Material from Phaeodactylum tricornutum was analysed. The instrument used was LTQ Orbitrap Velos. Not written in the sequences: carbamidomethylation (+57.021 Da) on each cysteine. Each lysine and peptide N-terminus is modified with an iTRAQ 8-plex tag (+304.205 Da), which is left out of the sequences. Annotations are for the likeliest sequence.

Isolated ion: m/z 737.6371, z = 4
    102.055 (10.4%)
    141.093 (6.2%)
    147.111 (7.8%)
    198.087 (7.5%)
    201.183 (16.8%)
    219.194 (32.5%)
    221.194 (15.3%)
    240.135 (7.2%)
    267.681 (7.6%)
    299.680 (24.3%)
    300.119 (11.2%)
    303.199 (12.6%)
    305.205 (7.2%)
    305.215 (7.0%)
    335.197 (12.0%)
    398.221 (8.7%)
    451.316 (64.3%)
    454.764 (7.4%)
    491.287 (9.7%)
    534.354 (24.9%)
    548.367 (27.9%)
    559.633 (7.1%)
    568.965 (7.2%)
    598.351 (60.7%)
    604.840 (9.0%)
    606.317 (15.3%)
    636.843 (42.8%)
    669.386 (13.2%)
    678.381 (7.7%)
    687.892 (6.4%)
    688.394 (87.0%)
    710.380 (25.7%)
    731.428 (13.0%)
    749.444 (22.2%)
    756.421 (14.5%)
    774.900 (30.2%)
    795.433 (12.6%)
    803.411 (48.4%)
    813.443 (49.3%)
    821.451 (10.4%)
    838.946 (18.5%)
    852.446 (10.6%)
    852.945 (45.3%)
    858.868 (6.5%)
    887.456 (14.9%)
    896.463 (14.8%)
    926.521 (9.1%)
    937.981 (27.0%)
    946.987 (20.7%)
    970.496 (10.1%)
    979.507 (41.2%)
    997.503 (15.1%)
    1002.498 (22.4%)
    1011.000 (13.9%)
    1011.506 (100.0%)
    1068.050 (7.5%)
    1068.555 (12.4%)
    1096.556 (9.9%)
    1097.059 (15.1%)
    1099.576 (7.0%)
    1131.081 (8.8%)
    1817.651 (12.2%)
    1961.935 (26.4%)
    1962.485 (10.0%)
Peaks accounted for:
- E immonium, 102.055
- y2-CH4SO++, 267.681
- y2++, 299.680
- y3-CH4SO++, 303.199
- intact tag, 305.215
- y3++, 335.197
- y5-H2O++, 398.221
- y1, 451.316
- y6-H2O++, 454.764
- b1, 491.287
- y2-CH4SO, 534.354
- y2, 598.351
- b2, 606.317
- b5++, 636.843
- y3, 669.386
- b6++, 710.380
- y5-CH4SO, 749.444
- y4, 756.421
- b7++, 774.900
- y5-H2O, 795.433
- b8++, 803.411
- y5, 813.443
- b9++, 852.945
- b10-H2O++, 887.456
- b10++, 896.463
- y6, 926.521
- b11-H2O++, 937.981
- b11++, 946.987
- b12-H2O++, 1002.498
- b12++, 1011.506
- b13++, 1068.050
- b13++ M+1, 1068.555
- b14++, 1096.556
- b14++ M+1, 1097.059
- b15-H2O++, 1131.081
Likeliest peptide: WDM(ox)SKFEGVSTEIGSAM(ox)K, very strong, 99%
Molecular formula: C108[13C]21H207N30[15N]3O40S2
Bonds covered: 15 of 17
Residues the ladder does not order: M3-K5